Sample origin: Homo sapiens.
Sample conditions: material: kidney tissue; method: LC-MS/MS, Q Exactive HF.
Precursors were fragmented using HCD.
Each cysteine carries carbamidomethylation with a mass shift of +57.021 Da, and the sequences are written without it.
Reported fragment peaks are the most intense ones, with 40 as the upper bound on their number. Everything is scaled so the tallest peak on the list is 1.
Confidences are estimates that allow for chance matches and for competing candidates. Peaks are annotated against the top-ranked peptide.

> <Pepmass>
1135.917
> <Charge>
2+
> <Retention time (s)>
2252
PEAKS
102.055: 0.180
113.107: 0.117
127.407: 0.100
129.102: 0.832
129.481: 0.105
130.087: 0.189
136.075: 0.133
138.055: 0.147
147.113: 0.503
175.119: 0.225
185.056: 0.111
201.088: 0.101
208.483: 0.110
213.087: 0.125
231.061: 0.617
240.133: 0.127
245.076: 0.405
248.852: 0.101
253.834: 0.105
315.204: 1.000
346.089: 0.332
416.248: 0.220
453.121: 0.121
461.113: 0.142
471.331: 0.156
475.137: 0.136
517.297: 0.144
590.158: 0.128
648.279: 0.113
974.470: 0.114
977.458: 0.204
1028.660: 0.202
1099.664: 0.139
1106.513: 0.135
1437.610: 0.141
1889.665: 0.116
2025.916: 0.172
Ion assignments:
315.20 → y3
129.10 → y1-H2O
231.06 → b2
147.11 → y1
245.08 → internal DE
346.09 → b3
416.25 → y4
977.46 → y9
130.09 → y1-NH3
102.06 → imm E
517.30 → y5
461.11 → b4
1437.61 → y13
1106.51 → y10
590.16 → b5
201.09 → internal EA
Putative peptide: DDDDEEDDSEEEAMETTPAK [almost certain]
Modified residues: none; Formula: C87H131N21O48S; Source protein: Nucleolin (NCL, P19338); Position in protein: 198-217; Precursor neutral mass: 2269.819 Da; Order not shown by the fragments: E6-D7, D8-E10, E12-E15, P18-A19